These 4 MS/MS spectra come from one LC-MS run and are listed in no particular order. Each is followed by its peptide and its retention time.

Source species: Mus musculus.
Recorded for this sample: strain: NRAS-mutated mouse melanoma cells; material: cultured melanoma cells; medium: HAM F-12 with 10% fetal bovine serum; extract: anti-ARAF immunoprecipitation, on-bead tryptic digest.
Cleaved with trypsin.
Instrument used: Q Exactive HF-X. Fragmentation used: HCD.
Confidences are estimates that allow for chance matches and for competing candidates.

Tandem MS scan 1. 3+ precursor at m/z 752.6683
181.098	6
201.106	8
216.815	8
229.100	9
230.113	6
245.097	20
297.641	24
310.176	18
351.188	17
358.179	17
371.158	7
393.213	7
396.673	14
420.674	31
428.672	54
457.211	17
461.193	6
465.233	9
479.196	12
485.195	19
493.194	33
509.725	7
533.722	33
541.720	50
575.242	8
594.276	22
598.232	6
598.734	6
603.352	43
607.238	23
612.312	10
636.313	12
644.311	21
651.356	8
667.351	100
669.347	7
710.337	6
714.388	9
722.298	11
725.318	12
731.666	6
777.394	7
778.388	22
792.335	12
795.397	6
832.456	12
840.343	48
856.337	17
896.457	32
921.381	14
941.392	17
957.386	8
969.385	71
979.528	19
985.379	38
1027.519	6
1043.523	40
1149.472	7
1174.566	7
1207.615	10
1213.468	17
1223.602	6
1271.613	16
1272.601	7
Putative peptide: RGHNEM[+15.9949]DEPMFTQPLM[+15.9949]YK
Est. probability: 98%
Alternative assignments: -
Peak assignments: 667.351 (y5+), 428.672 (b7++), 541.720 (b9++), 603.352 (y5-CH4SO+), 1043.523 (y8+), 985.379 (b8+), 493.194 (b8++), 896.457 (y7+), 297.641 (b5++), 607.238 (b10++), 778.388 (y6-NH3+), 594.276 (b5+), 979.528 (y8-CH4SO+), 310.176 (y2+), 351.188 (b3+), 856.337 (b7+), 1213.468 (b10+), 457.211 (y3+), 358.179 (int(PLM[+15.9949])), 1271.613 (y10+), 921.381 (b8-CH4SO+), 832.456 (y7-CH4SO+), 636.313 (y10++), 792.335 (b7-CH4SO+), 722.298 (b12-H2O++), 1207.615 (y10-CH4SO+), 465.233 (b4+), 229.100 (int(PM)), 201.106 (int(PM-CO)), 957.386 (a8+), 371.158 (b6++), 1174.566 (y9+), 1149.472 (b10-CH4SO+), 393.213 (y3-CH4SO+), 598.734 (b10-NH3++), 598.232 (b10-H2O++), 230.113 (int(TQ))
Eluted at 48.1 min

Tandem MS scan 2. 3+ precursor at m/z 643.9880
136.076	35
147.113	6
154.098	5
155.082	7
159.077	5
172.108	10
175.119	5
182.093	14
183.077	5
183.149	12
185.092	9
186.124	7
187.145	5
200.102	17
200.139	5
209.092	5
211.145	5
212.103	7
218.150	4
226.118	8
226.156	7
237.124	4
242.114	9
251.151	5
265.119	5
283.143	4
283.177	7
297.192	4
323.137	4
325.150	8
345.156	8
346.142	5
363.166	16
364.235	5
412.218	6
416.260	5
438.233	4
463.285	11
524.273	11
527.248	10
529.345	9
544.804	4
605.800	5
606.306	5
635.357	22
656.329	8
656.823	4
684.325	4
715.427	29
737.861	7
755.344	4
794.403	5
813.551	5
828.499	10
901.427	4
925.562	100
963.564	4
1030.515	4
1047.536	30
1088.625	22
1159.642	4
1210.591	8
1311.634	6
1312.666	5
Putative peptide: [+42.0106]-AAGTLYTYPENWRAFK
Est. probability: 98%
Alternative assignments: -
Peak assignments: 136.076 (Y immonium), 1047.536 (y8+), 524.273 (y8++), 242.114 (b3+), 185.092 (b2+), 656.329 (y10++), 325.150 (b4-H2O+), 1210.591 (y9+), 737.861 (y11++), 147.113 (y1+), 606.306 (y15+++), 794.403 (y12++), 605.800 (y9++), 438.233 (b5-H2O+), 1030.515 (y8-NH3+)
Eluted at 78.2 min

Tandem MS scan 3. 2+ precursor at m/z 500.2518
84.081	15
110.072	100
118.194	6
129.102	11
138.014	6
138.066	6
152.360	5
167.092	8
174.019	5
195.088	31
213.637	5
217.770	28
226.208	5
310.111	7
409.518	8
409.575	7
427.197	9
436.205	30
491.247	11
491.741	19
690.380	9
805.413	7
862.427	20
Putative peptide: HGDSVRNSK
Est. probability: 99%
Alternative assignments: -
Peak assignments: 110.072 (H immonium), 195.088 (b2+), 862.427 (y8+), 491.741 (precursor-NH3++), 84.081 (K-NH3 immonium), 129.102 (y1-H2O+), 491.247 (precursor-H2O++), 427.197 (b8++), 690.380 (y6+), 167.092 (a2+), 310.111 (b3+), 805.413 (y7+)
Eluted at 15.0 min

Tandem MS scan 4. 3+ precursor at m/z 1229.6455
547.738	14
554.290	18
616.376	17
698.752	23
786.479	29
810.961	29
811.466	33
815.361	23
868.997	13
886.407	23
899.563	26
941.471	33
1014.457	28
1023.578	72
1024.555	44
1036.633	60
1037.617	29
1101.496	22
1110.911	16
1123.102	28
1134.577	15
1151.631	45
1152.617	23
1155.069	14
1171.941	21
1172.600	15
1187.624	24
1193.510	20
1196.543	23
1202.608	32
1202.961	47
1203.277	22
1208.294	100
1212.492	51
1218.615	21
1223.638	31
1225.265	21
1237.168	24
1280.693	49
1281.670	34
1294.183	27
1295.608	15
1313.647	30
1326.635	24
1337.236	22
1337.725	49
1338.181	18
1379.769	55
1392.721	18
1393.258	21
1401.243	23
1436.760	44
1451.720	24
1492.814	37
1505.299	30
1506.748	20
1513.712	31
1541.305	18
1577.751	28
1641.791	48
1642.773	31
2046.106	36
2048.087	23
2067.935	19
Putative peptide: SSLATM[+15.9949]AHAQSLVEAQPNVDKLVEDHLAVQSLIR
Est. probability: 99%
Alternative assignments: -
Peak assignments: 1023.578 (y18++), 1036.633 (y9+), 1379.769 (y12+), 1280.693 (y11+), 1641.791 (b16+), 1151.631 (y10+), 1436.760 (y26++), 1492.814 (y13+), 2046.106 (y18+), 811.466 (y14++ isotope), 1513.712 (b15+), 1223.638 (precursor-H2O+++), 1505.299 (y27++), 1313.647 (b13+), 810.961 (y14++), 786.479 (y7+), 1014.457 (b10+), 1123.102 (y20++), 899.563 (y8+), 1187.624 (y21++), 1237.168 (y22++), 1196.543 (b12-H2O+), 1401.243 (y25++), 815.361 (b8+), 886.407 (b9+), 1337.236 (y24++), 1101.496 (b11+), 1392.721 (y25-NH3++), 554.290 (int(PNVDK)), 616.376 (y5+)
Eluted at 74.9 min